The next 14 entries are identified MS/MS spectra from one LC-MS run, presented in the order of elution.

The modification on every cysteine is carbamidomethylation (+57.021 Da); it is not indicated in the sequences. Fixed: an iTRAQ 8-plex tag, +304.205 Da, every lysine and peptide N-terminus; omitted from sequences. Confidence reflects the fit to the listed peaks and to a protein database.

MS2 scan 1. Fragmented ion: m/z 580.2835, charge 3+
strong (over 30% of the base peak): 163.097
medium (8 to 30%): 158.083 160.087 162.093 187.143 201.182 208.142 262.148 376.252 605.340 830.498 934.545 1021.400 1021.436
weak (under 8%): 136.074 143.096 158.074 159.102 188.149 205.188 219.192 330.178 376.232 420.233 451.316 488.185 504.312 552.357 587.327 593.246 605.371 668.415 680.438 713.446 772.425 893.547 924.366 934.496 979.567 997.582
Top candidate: AQTLPSEDSEDSR, probability 0.90
Source protein: Bifunctional lysine-specific demethylase and histidyl-hydroxylase (RIOX1, A0ABI8A1U0)
Protein positions: 116-128
Precursor neutral mass: 1737.829 Da
Order not shown by the fragments: T3-L4, S6-D8, S9-D11, S12-R13
Fragment ions: y2 = 262.15 | y5 = 593.25 | y8 = 924.37 | y9 = 1021.40 | b1 = 376.25 | b2 = 504.31

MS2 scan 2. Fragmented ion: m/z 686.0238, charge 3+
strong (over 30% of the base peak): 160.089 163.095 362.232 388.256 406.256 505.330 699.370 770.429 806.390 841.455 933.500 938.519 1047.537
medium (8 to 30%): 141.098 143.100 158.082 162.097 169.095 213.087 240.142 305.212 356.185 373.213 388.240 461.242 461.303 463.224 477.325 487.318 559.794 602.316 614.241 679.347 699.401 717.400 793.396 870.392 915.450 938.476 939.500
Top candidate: TVPDSENAPAAPTQPTR, probability 0.99
Source protein: Rho GTPase-activating protein 29 (ARHGAP29, A0ABI7Y1E4)
Protein positions: 1214-1230
Precursor neutral mass: 2055.050 Da
Order not shown by the fragments: P3-D4, S5-E6, T13-Q14, P15-R17
Fragment ions: y3 = 373.21 | y5 = 602.32 | y6 = 699.37 | y7 = 770.43 | y8 = 841.46 | y9 = 938.52 | b1 = 406.26 | b2 = 505.33 | b4 = 717.40 | b6 = 933.50 | b7 = 1047.54 | y9-NH3++ = 461.24 | b2-H2O = 487.32 | b4-H2O = 699.40 | a2 = 477.33 | int(PD) = 213.09 | int(PDSENA) = 614.24 | tag ion = 305.21

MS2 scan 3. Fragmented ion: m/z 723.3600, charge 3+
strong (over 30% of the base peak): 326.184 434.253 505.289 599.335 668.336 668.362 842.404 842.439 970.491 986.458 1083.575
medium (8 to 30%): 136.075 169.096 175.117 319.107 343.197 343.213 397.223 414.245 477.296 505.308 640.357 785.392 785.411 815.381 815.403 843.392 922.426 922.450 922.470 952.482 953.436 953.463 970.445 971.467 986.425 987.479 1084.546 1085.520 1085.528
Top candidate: EAYM[Oxidation]GNVLQGGEGQAPAR, probability 0.99
Source protein: Acetyl-CoA acetyltransferase, mitochondrial (ACAT1, A0ABI7XE45)
Protein positions: 88-105
Precursor neutral mass: 2167.058 Da
Order not shown by the fragments: G5-N6, L8-Q9, G11-E12, G13-Q14, P16-A17
Fragment ions: y1 = 175.12 | y3 = 343.21 | y4 = 414.25 | y6 = 599.34 | y8 = 785.39 | y9 = 842.40 | y11 = 1083.58 | b1 = 434.25 | b2 = 505.29 | b3 = 668.36 | b4 = 815.38 | b6 = 986.46 | b7 = 1085.53 | y3-NH3 = 326.18 | y4-NH3 = 397.22 | y10-NH3 = 953.44 | y14-H2O++ = 668.34 | a2 = 477.30 | a3 = 640.36 | p++ = 1084.55 | int(AP) = 169.10 | int(M[Oxidation]GN) = 319.11 | Imm-Y = 136.08

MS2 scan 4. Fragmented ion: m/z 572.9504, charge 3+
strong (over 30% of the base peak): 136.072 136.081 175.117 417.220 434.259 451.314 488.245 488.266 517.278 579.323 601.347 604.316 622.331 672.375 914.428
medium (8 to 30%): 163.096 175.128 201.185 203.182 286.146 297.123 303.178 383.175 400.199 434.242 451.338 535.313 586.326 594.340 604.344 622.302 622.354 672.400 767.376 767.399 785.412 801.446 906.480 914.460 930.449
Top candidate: M[Oxidation]EETPTEYLQR, probability 0.90
Source protein: ABC transporter domain-containing protein (ABCF1, A0ABI7ZVV5)
Protein positions: 700-710
Precursor neutral mass: 1715.829 Da
Order not shown by the fragments: M1-T4, P5-E7, Y8-L9
Fragment ions: y1 = 175.12 | y2 = 303.18 | y4 = 579.32 | y7 = 906.48 | y2-NH3 = 286.15

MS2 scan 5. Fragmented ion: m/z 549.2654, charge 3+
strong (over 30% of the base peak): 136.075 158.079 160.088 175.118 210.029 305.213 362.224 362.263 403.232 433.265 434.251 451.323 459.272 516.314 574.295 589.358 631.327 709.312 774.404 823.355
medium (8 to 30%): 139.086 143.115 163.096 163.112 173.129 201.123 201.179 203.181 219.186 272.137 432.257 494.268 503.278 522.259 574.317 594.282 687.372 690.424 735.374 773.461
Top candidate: ECDYSIDGINR, probability 0.99
Source protein: Talin 2 (TLN2, A0ABI7ZL41)
Protein positions: 1662-1672
Precursor neutral mass: 1644.774 Da
Order not shown by the fragments: G8-N10
Fragment ions: y1 = 175.12 | y4 = 459.27 | y5 = 574.30 | y6 = 687.37 | y7 = 774.40 | b1 = 434.25 | b2 = 594.28 | b3 = 709.31 | y2-NH3 = 272.14 | Imm-Y = 136.08 | tag ion = 305.21

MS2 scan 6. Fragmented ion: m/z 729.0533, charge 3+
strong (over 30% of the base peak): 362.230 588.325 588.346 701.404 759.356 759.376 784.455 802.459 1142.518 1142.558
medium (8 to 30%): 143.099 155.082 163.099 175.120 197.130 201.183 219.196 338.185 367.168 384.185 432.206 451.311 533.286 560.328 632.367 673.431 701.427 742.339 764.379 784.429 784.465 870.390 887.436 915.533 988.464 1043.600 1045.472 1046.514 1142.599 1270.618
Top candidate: GPEITLQPGTQPTEQER, probability 0.99
Source protein: receptor protein-tyrosine kinase (KDR, A0ABI7VXW5)
Protein positions: 708-724
Precursor neutral mass: 2184.138 Da
Order not shown by the fragments: P2-E3, P12-E16
Fragment ions: y1 = 175.12 | y6 = 759.36 | y7 = 887.44 | y8 = 988.46 | y9 = 1045.47 | y10 = 1142.56 | y11 = 1270.62 | b1 = 362.23 | b3 = 588.33 | b4 = 701.40 | b5 = 802.46 | b6 = 915.53 | b7 = 1043.60 | y6-NH3 = 742.34 | y7-NH3 = 870.39 | b5-H2O = 784.46 | a3 = 560.33 | int(PG) = 155.08 | int(QPGT) = 384.19

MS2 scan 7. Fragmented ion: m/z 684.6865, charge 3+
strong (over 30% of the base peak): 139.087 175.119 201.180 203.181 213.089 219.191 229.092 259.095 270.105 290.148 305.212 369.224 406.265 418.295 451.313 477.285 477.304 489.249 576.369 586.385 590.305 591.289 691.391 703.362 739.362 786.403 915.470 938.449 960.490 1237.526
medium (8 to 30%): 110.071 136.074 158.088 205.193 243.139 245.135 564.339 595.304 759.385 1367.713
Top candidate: TAVDGPDLEM[Oxidation]LTGQER, probability 0.99
Source protein: peptidylprolyl isomerase (FKBP8, A0ABI8AP23)
Protein positions: 305-320
Precursor neutral mass: 2051.038 Da
Order not shown by the fragments: G5-D7, L8-M10, L11-T12, G13-E15
Fragment ions: y1 = 175.12 | y4 = 489.25 | y6 = 703.36 | b1 = 406.27 | b2 = 477.30 | b3 = 576.37 | b4 = 691.39 | b7 = 960.49 | tag ion = 305.21

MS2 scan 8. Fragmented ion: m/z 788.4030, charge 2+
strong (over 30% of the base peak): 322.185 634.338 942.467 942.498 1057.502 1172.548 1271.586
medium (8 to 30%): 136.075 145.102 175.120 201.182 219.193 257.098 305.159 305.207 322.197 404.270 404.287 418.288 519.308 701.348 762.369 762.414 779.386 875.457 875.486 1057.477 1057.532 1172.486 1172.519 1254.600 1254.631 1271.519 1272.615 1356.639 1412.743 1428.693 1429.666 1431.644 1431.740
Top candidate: VDDQIYSEFR, probability 0.99
Source protein: Polysaccharide biosynthesis domain-containing protein (PBDC1, A0ABI7VRZ0)
Protein positions: 95-104
Precursor neutral mass: 1574.791 Da
Order not shown by the fragments: Q4-I5, Y6-E8
Fragment ions: y1 = 175.12 | y2 = 322.19 | y7 = 942.47 | y8 = 1057.50 | y9 = 1172.52 | b1 = 404.29 | b2 = 519.31 | b3 = 634.34 | b5 = 875.49 | b8 = 1254.63 | y2-NH3 = 305.16 | p-H2O++ = 779.39 | Imm-Y = 136.08

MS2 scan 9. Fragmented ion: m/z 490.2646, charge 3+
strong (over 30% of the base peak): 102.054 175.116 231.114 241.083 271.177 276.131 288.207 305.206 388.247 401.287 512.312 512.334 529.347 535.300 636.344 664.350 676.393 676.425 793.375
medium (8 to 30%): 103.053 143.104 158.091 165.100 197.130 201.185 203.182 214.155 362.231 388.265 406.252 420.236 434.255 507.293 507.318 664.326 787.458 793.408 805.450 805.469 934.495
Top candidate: TEEEFQLLR, probability 0.99
Source protein: NLR family member X1 (NLRX1, A0ABI7XRU9)
Protein positions: 640-648
Precursor neutral mass: 1467.772 Da
Order not shown by the fragments: none
Fragment ions: y1 = 175.12 | y2 = 288.21 | y3 = 401.29 | y4 = 529.35 | y5 = 676.43 | y6 = 805.45 | y7 = 934.50 | b1 = 406.25 | b2 = 535.30 | b3 = 664.35 | b4 = 793.38 | y1-NH3 = 158.09 | y2-NH3 = 271.18 | y4-NH3 = 512.31 | y6-H2O = 787.46 | a3 = 636.34 | int(FQ) = 276.13 | Imm-E = 102.05

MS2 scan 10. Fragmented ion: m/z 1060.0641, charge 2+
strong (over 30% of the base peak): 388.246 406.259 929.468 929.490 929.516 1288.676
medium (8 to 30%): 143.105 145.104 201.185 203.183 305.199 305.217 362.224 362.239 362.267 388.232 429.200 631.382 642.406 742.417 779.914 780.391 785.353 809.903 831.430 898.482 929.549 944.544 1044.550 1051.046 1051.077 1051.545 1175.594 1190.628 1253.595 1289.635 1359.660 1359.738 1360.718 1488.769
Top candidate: TPQEAIMDGTEIAVSPR, probability 0.90
Source protein: E3 ubiquitin-protein ligase RING1 (RING1, M3W1D9)
Protein positions: 24-40
Precursor neutral mass: 2118.114 Da
Order not shown by the fragments: T1-Q3, G9-E11, I12-R17
Fragment ions: y6 = 642.41 | y9 = 929.52 | y10 = 1044.55 | y11 = 1175.59 | y12 = 1288.68 | y13 = 1359.74 | y14 = 1488.77 | b3 = 631.38 | b6 = 944.54 | b8 = 1190.63 | b4-H2O = 742.42 | p-H2O++ = 1051.08 | p-NH3++ = 1051.55 | tag ion = 305.22

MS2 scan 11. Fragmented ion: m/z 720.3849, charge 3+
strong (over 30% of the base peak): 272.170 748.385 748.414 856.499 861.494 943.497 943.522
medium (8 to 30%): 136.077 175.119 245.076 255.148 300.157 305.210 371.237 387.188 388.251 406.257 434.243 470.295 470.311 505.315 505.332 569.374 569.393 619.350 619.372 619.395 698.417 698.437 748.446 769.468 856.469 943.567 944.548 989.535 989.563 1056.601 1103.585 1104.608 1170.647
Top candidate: TVNELQNLSSAEVVVPR, probability 0.90
Source protein: RRM domain-containing protein (IGF2BP3, A0ABI7XZM4)
Protein positions: 509-525
Precursor neutral mass: 2158.133 Da
Order not shown by the fragments: none
Fragment ions: y1 = 175.12 | y2 = 272.17 | y3 = 371.24 | y4 = 470.31 | y5 = 569.37 | y6 = 698.42 | y7 = 769.47 | y8 = 856.50 | y9 = 943.52 | y10 = 1056.60 | y11 = 1170.65 | b1 = 406.26 | b2 = 505.33 | b3 = 619.37 | b4 = 748.41 | b5 = 861.49 | b6 = 989.56 | b7 = 1103.59 | y2-NH3 = 255.15 | int(AEV) = 300.16 | int(SAEV) = 387.19 | tag ion = 305.21

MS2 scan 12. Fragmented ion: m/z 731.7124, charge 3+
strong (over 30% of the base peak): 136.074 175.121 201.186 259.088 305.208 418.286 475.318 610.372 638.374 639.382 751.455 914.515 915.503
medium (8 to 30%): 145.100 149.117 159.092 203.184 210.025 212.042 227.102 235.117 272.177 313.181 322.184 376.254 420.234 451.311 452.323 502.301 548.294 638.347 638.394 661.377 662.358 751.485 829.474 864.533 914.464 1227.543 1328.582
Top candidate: ADGLVSLLTTSEDADEPR, probability 0.90
Source protein: Galactokinase 1 (GALK1, A0ABI8ADP9)
Protein positions: 222-239
Precursor neutral mass: 2192.115 Da
Order not shown by the fragments: D2-G3, V5-E16
Fragment ions: y1 = 175.12 | y2 = 272.18 | b1 = 376.25 | b3 = 548.29 | b4 = 661.38 | b6-H2O = 829.47

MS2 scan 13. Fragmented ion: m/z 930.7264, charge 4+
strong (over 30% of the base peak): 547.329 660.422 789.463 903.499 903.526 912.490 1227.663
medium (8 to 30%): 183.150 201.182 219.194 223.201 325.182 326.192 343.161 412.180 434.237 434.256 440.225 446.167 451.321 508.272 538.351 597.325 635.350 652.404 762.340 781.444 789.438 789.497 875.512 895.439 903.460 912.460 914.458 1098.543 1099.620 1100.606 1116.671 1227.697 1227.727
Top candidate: ELLENPVQPINDLSYFGCLDSVMENSK, probability 0.90
Source protein: Talin 1 (TLN1, A0ABI7X3Y4)
Protein positions: 1392-1418
Precursor neutral mass: 3718.876 Da
Order not shown by the fragments: P6-V7, P9-V22
Fragment ions: y1 = 451.32 | y2 = 538.35 | y3 = 652.40 | y4 = 781.44 | y5 = 912.49 | b1 = 434.26 | b2 = 547.33 | b3 = 660.42 | b4 = 789.46 | b5 = 903.50 | b7 = 1099.62 | b8 = 1227.70 | y5-NH3 = 895.44 | a5 = 875.51 | int(IND) = 343.16 | int(GCLD) = 446.17

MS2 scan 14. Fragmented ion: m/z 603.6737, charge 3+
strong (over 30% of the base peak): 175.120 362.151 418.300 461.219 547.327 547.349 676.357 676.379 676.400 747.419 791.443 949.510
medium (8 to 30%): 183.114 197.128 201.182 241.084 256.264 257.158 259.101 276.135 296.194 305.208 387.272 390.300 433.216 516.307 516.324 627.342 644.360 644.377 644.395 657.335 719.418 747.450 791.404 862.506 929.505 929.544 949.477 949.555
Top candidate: IEEALSAFQELVR, probability 0.99
Source protein: Aspartate beta-hydroxylase (ASPH, A0ABI7WJA8)
Protein positions: 377-389
Precursor neutral mass: 1807.999 Da
Order not shown by the fragments: S6-A7, L11-V12
Fragment ions: y1 = 175.12 | y3 = 387.27 | y4 = 516.31 | y5 = 644.38 | y6 = 791.44 | y8 = 949.51 | b1 = 418.30 | b2 = 547.35 | b3 = 676.38 | b4 = 747.42 | y2-NH3 = 257.16 | y5-NH3 = 627.34 | a1 = 390.30 | int(FQ) = 276.14

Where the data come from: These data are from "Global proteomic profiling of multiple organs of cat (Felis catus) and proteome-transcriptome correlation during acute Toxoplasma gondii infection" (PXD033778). The material is from Felis catus. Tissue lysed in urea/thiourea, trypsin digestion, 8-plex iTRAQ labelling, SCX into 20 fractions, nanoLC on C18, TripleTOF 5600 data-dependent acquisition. The sample: time: 7 days post-infection. Enzyme used for proteolysis: trypsin. Data acquired on TripleTOF 5600.